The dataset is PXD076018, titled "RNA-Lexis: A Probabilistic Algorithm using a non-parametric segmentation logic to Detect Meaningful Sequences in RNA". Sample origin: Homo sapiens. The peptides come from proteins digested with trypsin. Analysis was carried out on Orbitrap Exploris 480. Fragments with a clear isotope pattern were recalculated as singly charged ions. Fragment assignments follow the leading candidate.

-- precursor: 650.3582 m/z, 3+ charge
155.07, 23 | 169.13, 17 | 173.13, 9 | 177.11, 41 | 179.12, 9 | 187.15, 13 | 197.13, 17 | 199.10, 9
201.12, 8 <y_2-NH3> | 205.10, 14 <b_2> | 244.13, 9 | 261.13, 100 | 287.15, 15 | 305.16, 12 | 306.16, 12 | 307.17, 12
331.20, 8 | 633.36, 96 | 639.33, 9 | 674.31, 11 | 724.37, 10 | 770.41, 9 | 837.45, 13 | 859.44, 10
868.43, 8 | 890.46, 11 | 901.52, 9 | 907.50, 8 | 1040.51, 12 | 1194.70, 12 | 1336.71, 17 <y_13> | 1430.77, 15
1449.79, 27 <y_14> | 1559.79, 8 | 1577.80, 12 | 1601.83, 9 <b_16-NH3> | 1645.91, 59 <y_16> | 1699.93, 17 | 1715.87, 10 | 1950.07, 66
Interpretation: FGVPVIADGGIQNVGH[Carbamidomethyl]IAK, probability 0.30; anything else, probability 0.70
Precursor neutral mass: 1948.053 Da